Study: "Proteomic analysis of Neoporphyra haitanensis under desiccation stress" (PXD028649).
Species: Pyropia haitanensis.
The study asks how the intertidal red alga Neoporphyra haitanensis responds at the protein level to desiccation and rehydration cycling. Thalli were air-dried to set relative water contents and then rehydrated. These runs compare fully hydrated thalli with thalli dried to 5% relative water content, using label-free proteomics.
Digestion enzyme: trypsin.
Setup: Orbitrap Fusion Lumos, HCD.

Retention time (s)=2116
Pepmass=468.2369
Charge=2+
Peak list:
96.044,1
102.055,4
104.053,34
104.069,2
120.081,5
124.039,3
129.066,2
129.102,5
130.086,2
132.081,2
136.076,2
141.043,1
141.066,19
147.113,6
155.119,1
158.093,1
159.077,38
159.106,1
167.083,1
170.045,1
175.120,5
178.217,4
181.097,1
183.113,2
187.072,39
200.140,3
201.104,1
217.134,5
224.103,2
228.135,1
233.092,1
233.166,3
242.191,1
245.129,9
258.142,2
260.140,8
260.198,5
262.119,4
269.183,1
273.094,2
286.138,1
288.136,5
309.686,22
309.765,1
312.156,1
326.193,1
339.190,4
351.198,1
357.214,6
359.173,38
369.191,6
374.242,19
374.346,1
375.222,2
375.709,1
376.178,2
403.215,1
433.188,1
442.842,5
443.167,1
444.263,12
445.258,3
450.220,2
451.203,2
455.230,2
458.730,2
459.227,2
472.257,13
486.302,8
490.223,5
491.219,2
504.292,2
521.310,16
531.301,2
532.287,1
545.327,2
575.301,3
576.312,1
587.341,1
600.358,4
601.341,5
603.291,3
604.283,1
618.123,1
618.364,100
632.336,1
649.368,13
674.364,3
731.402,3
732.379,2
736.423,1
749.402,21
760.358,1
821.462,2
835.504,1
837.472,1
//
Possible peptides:
1. GEMPFNLK, probability 0.99
PTMs: none
Theoretical neutral mass: 934.4582 Da
Cleavages seen: 6 of 7
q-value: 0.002
Observed mass: 934.459 Da
Stretches of unproven order: G1-E2
Fragment annotation: 102.055 is imm E, 104.053 is imm M, 120.081 is imm F, 129.102 is y1-H2O, 130.086 is y1-NH3, 147.113 is y1, 159.077 is a2, 187.072 is b2, 200.140 is int(NL-CO), 217.134 is int(PF-CO), 228.135 is int(NL), 245.129 is int(PF), 260.198 is y2, 262.119 is int(FN), 309.686 is y5^2, 357.214 is y3-NH3, 359.173 is int(PFN), 374.242 is y3, 472.257 is int(PFNL), 521.310 is y4, 601.341 is y5-NH3, 618.364 is y5, 732.379 is y6-NH3, 749.402 is y6